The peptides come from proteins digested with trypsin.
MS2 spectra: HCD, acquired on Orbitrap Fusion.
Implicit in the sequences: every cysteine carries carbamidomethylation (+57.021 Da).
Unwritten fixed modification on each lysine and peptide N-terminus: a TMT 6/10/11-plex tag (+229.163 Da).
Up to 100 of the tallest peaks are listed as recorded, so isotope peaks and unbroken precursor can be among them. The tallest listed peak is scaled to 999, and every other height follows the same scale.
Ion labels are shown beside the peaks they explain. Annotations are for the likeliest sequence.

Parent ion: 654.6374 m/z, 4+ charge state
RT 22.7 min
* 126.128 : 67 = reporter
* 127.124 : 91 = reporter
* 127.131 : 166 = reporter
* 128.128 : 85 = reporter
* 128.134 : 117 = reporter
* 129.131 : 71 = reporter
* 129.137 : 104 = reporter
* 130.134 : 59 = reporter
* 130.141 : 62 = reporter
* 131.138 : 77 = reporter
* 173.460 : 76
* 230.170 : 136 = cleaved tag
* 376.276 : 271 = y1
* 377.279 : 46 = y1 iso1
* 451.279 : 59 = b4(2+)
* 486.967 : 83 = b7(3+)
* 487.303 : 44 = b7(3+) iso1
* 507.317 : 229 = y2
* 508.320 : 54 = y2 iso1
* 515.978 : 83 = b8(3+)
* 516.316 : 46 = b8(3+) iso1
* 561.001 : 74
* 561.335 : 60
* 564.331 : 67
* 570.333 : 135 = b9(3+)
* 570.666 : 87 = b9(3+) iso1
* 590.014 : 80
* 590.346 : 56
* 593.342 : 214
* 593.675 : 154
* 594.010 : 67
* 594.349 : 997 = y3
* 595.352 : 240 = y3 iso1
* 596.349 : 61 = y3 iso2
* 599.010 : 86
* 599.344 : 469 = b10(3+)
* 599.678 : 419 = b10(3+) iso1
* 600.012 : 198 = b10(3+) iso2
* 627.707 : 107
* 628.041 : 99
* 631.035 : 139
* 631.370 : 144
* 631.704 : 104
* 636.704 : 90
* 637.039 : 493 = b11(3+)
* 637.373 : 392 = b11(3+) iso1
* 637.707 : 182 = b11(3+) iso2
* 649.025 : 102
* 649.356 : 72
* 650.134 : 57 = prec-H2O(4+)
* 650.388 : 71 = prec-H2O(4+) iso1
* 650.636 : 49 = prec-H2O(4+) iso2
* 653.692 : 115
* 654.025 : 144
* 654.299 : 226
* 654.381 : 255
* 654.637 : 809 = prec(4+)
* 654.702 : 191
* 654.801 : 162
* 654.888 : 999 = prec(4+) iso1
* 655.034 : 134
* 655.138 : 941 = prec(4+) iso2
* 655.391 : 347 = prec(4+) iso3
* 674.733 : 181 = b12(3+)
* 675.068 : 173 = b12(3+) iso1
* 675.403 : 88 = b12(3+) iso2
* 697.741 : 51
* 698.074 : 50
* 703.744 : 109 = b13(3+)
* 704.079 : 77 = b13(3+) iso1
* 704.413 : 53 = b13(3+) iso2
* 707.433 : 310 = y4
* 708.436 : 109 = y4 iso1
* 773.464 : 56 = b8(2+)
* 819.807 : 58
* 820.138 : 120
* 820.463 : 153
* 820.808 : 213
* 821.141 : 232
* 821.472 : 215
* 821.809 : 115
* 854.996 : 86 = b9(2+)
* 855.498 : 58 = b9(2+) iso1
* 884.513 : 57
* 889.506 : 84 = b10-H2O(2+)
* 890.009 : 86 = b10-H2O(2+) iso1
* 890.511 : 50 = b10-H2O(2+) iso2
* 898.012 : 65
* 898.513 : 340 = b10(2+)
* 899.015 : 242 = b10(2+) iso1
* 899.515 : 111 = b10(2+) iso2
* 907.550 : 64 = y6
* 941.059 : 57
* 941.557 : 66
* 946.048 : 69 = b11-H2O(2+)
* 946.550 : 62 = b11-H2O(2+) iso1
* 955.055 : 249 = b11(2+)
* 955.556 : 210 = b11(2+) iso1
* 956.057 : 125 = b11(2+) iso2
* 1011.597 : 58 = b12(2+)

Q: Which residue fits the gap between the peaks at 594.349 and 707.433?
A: Between the peaks lies a gap of 113.084, matching leucine or isoleucine (L/I), for which the residue mass is 113.084.

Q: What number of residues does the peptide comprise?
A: Length: 15 residues.

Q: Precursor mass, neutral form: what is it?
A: The value is 2614.520 Da, the product of (m/z − 1.00728) and 4.

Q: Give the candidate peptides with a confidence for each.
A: KAQDKAESYSLISMK
Confidence: near certain